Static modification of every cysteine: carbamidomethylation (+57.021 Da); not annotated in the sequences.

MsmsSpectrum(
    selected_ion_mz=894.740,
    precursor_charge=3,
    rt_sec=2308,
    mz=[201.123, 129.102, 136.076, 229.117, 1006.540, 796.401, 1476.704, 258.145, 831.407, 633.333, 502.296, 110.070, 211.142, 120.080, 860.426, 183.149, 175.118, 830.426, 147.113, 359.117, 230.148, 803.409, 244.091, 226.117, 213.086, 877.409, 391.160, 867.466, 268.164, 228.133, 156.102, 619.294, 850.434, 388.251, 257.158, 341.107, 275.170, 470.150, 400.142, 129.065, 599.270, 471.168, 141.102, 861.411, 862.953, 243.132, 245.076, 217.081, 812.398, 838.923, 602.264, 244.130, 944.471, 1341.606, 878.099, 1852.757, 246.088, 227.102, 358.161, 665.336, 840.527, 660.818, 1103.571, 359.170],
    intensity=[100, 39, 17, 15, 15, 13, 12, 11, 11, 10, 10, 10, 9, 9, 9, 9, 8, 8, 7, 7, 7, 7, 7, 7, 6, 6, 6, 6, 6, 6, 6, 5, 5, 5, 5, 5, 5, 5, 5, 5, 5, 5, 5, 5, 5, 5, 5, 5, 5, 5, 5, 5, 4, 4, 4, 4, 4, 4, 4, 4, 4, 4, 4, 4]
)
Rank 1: DIEDNESSSTKPDEEPLYMNLQK (prob. 90%)
Molecular formula: C112H176N28O46S; Bond coverage: 10 of 22; Order not fixed by the main ion series: D1-I2, D4-K11, P12-E15, P16-L17
Ion assignments: y1-H2O at 129.102 | imm Y at 136.076 | y1 at 147.113 | int(PL-CO) at 183.149 | a2 at 201.123 | int(PL) at 211.142 | int(PD) at 213.086 | int(ES) at 217.081 | int(EP) at 227.102 | int(NL) at 228.133 | b2 at 229.117 | int(TK) at 230.148 | int(IE) at 243.132 | int(NE) at 244.091 | int(ED) at 245.076 | int(MN) at 246.088 | y2-H2O at 257.158 | y2-NH3 at 258.145 | y2 at 275.170 | int(EDN-H2O) at 341.107 | b3 at 358.161 | int(EDN) at 359.117 | y3 at 388.251 | int(PDEE) at 471.168 | y4 at 502.296 | y5 at 633.333 | y6 at 796.401 | y8 at 1006.540 | prec 2+ at 1341.606 | y12 at 1476.704

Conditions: Experimental condition: run type: standard. Fragmentation mode: HCD. The sample consists of synthetic peptides.